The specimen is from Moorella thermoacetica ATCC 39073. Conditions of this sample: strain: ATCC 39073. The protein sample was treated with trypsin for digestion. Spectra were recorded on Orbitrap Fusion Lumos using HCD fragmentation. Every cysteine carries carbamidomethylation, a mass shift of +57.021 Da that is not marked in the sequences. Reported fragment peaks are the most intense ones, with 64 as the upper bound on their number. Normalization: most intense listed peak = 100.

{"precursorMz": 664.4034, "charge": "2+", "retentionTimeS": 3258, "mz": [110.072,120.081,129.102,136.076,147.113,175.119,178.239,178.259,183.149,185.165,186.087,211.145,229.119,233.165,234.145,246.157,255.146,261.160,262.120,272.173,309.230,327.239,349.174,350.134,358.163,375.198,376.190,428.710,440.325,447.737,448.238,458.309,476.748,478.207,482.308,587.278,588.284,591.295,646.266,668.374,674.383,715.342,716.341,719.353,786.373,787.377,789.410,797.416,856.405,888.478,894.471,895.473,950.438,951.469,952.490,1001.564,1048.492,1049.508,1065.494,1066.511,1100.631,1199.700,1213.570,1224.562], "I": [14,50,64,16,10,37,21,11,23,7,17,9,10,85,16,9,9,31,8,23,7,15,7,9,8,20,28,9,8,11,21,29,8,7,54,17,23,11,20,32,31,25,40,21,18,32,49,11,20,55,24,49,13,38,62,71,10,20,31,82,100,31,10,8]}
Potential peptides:
#1 KVVLVDTDIGLR, 99%
Mods: none
Formula: C59H106N16O18
Calculated monoisotopic mass: 1326.7871 Da
Share of listed intensity explained: 27%
Bonds covered: 8 of 11
Measured neutral mass: 1326.792 Da
Interpreted peaks: 175.12 is y1 | 211.15 is b2-NH3 | 309.23 is b3-H2O | 327.24 is b3 | 440.33 is b4 | 458.31 is y4 | 674.38 is y6 | 789.41 is y7 | 888.48 is y8 | 1001.56 is y9 | 1100.63 is y10 | 1199.70 is y11
Further peaks fit a co-eluting peptide: LFNGPEGEPLPR (2+, m/z 663.35): 261.16 is b2 | 272.17 is y2 | 482.31 is y4 | 668.37 is y6 | 715.34 is b7 | 797.42 is y7 | 894.47 is y8